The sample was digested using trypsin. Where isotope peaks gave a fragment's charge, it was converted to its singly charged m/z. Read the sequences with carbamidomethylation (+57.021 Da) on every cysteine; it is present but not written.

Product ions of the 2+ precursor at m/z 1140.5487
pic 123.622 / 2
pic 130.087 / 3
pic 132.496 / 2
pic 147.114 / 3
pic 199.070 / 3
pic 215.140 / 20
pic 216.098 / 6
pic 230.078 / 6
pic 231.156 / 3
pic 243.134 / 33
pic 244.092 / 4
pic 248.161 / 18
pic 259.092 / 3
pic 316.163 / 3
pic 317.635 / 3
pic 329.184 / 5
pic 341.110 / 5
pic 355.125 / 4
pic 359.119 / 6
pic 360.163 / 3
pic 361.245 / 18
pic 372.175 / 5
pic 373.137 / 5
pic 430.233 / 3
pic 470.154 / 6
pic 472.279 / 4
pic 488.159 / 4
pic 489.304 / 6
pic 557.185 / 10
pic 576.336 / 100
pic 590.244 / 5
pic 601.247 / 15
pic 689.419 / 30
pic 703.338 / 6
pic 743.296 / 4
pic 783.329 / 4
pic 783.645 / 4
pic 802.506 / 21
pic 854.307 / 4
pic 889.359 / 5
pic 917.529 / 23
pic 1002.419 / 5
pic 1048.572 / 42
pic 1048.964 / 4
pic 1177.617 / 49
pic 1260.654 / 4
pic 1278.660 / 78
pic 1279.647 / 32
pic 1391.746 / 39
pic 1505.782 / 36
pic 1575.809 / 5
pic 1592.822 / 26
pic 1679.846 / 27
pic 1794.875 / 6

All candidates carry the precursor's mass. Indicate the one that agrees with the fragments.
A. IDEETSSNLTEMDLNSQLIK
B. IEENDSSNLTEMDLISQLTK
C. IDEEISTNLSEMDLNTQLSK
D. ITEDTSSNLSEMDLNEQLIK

Answer: B
A count of matched b and y ions gives 1 for A, 20 for B, 2 for C and 2 for D.

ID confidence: confident
Interpreted peaks: y1-17 130.087; y1 147.114; a2 215.140; int SQ 216.098; int ND 230.078; b2 243.134; int EN 244.092; y2 248.161; int EE 259.092; int NLT 329.184; int END-18 341.110; int EEN-18 355.125; int END 359.119; y3 361.245; b3 372.175; int EEN 373.137; int SQLT 430.233; y4-17 472.279; int EEND 488.159; y4 489.304; y5 576.336; b5 601.247; y6 689.419; y7 802.506; b8 889.359; y8 917.529; y9 1048.572; y10 1177.617; y11-18 1260.654; y11 1278.660; y12 1391.746; y13 1505.782; y14-17 1575.809; y14 1592.822; y15 1679.846; y16 1794.875